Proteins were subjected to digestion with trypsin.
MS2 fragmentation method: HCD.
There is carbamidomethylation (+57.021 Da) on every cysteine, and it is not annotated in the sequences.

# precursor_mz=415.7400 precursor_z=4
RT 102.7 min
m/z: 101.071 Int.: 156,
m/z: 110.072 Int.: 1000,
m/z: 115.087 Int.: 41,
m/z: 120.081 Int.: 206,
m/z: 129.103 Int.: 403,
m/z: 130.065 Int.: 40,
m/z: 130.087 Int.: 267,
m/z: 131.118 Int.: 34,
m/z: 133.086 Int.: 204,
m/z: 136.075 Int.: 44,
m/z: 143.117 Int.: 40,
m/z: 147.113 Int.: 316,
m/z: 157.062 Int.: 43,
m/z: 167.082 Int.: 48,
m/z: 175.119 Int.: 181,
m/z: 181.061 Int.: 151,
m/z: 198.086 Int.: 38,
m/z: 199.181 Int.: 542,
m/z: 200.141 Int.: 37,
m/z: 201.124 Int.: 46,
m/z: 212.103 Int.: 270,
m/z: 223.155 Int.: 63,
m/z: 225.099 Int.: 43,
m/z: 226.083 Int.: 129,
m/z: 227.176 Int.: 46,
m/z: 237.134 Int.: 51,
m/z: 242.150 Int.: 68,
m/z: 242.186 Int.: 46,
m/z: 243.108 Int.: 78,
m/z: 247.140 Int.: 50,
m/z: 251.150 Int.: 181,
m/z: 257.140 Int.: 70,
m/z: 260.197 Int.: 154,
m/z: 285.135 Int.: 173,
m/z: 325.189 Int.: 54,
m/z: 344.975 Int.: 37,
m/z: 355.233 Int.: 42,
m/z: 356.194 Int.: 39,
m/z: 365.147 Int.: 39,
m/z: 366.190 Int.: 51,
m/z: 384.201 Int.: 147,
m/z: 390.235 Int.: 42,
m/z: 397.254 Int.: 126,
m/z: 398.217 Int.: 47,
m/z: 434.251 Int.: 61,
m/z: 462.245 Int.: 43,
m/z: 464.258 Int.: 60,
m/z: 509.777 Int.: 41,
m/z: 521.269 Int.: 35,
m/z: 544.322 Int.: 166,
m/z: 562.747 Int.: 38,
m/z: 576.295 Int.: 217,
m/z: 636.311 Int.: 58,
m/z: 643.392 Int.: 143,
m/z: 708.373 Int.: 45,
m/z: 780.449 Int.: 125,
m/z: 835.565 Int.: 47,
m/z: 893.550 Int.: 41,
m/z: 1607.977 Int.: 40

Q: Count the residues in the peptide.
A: The peptide is 14 residues long.

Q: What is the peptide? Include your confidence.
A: LIQNSPNLHVFHLK
P(correct): 99%

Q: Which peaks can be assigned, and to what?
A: 147.113 -> y1, 260.197 -> y2, 397.254 -> y3, 544.322 -> y4, 643.392 -> y5, 780.449 -> y6, 893.550 -> y7, 227.176 -> b2, 355.233 -> b3, 129.103 -> y1-H2O, 130.087 -> y1-NH3, 242.186 -> y2-H2O, 708.373 -> y12-H2O^2+, 199.181 -> a2, 212.103 -> internal-PN, 223.155 -> internal-LH-CO, 237.134 -> internal-HV, 242.150 -> internal-IQ, 243.108 -> internal-QN, 251.150 -> internal-LH, 257.140 -> internal-FH-CO, 285.135 -> internal-FH, 325.189 -> internal-PNL, 356.194 -> internal-IQN, 384.201 -> internal-HVF, 398.217 -> internal-FHL, 462.245 -> internal-PNLH, 464.258 -> internal-NLHV, 101.071 -> imm Q, 110.072 -> imm H, 120.081 -> imm F